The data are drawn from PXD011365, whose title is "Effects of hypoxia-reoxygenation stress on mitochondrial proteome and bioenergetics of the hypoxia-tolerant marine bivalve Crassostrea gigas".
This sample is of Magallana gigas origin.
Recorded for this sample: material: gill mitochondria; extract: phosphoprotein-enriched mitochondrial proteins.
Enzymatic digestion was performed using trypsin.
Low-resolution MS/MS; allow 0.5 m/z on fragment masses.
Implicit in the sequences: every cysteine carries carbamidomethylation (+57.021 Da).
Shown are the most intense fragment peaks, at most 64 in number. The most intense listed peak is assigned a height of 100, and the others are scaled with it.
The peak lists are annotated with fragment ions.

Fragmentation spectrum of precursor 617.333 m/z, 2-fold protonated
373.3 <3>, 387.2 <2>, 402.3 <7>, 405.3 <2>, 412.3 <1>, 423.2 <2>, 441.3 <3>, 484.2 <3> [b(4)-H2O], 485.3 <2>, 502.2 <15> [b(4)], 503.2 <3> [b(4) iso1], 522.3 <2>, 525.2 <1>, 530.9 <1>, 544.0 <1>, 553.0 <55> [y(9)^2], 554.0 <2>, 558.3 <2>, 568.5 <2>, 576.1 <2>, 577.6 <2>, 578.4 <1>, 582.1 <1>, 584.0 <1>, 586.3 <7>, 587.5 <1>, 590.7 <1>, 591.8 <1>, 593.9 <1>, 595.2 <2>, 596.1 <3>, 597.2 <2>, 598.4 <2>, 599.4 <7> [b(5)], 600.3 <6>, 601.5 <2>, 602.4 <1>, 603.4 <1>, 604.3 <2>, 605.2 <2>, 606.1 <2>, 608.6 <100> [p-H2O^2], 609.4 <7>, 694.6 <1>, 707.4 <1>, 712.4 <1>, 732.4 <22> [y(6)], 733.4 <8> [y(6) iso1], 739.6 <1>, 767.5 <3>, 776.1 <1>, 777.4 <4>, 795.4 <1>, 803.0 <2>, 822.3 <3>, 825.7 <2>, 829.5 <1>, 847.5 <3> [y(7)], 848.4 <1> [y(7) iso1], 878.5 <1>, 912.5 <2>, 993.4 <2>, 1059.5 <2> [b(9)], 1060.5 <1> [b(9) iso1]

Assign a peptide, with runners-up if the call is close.
* ETRDPITVFR (confidence 99%)

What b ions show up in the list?
b4, b5 and b9.

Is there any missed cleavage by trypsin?
n = 1; after R3.

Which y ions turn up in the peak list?
y6, y7 and y9.